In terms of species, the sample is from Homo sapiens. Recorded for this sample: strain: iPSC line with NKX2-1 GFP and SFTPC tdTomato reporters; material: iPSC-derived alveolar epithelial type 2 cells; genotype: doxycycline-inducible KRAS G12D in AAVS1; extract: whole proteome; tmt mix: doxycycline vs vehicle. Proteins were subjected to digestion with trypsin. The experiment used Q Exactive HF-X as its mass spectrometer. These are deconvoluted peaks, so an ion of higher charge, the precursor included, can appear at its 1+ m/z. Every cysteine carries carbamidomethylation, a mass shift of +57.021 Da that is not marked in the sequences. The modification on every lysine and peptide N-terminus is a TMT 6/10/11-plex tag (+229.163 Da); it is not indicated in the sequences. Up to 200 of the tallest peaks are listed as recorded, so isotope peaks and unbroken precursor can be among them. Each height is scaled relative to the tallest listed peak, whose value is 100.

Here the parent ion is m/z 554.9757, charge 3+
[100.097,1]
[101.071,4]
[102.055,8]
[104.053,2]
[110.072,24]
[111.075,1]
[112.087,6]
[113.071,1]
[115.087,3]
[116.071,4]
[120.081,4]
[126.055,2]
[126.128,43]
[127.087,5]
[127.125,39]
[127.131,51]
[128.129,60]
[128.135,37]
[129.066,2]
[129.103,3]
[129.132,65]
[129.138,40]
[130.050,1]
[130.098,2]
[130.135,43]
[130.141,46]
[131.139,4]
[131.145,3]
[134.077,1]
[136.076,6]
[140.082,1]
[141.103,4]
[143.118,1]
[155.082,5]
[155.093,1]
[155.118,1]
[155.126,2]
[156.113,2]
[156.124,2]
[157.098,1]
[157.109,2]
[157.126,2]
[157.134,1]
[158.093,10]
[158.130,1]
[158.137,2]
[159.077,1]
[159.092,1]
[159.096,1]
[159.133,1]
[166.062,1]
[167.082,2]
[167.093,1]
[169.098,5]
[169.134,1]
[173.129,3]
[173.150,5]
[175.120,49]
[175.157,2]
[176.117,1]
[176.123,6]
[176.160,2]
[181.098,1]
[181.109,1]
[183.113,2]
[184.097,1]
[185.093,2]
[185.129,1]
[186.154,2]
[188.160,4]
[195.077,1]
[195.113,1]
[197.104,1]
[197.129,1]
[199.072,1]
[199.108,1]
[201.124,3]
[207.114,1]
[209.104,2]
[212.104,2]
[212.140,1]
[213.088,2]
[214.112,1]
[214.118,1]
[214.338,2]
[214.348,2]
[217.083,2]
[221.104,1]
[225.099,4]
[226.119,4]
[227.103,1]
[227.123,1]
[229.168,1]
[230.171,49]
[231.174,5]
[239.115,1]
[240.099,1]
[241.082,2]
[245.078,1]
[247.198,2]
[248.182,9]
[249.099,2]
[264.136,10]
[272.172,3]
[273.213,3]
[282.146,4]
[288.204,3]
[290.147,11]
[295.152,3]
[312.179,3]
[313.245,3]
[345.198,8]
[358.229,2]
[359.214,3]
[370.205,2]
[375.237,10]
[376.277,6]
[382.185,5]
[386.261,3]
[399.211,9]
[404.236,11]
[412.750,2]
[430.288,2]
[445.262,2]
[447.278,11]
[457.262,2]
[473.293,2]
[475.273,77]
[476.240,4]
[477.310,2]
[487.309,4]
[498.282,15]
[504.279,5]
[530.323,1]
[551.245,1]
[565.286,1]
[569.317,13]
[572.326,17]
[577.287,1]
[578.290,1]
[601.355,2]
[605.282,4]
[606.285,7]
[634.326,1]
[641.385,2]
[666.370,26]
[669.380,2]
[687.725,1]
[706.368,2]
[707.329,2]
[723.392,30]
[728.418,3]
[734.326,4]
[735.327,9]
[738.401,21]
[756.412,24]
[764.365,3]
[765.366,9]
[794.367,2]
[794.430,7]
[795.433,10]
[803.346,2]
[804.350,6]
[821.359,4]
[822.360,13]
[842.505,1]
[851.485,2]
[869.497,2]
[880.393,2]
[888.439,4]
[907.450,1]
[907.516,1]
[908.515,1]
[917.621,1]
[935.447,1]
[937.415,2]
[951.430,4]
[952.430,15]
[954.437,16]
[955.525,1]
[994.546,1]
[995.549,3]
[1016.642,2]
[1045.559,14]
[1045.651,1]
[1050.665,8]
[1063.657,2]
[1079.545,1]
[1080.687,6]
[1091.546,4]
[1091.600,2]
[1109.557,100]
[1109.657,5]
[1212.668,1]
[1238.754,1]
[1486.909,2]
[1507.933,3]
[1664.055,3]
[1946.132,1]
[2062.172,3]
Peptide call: SSAPPSLAGPAVSHR (0.99)
Theoretical neutral mass: 1661.9052 Da; Error: +0.0 ppm; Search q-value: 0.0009; Protein match: Helicase SRCAP (SRCAP, Q6ZRS2); Taxon: Homo sapiens; Measured neutral mass: 1661.905 Da
Fragment ions: 101.071 internal-AG-CO | 110.072 imm H | 111.075 imm H isotope | 112.087 imm R-NH3 | 126.128 tag reporter | 127.087 internal-GP-CO | 127.125 tag reporter | 127.131 tag reporter | 128.129 tag reporter | 128.135 tag reporter | 129.066 internal-AG | 129.132 tag reporter | 129.138 tag reporter | 130.135 tag reporter | 130.141 tag reporter | 131.139 tag reporter | 131.145 tag reporter | 141.103 internal-AP-CO | 155.082 internal-GP | 157.098 internal-PS-CO | 157.109 y1-H2O | 157.134 internal-LA-CO | 158.093 y1-NH3 | 159.077 internal-SA | 167.082 internal-PS-H2O | 169.098 internal-AP | 173.129 internal-SL-CO | 175.120 y1 | 176.123 y1 isotope | 183.113 internal-SL-H2O | 185.093 internal-PS | 185.129 internal-LA | 195.113 internal-PP | 197.104 internal-SH-CO | 201.124 internal-SL | 225.099 internal-SH | 226.119 internal-AGP | 227.123 internal-AGP isotope | 230.171 tag ion | 231.174 tag ion isotope | 264.136 internal-PPS-H2O | 282.146 internal-PPS | 295.152 y2-NH3 | 312.179 y2 | 382.185 y3-NH3 | 399.211 y3 | 404.236 b2 | 447.278 a3 | 457.262 b3-H2O | 475.273 b3 | 498.282 y4 | 569.317 y5 | 572.326 b4 | 641.385 a5 | 666.370 y6 | 669.380 b5 | 706.368 y7-NH3 | 723.392 y7 | 728.418 a6 | 738.401 b6-H2O | 756.412 b6 | 794.430 y8 | 851.485 b7-H2O | 869.497 b7 | 907.516 y9 | 908.515 y9 isotope | 994.546 y10 | 1091.600 y11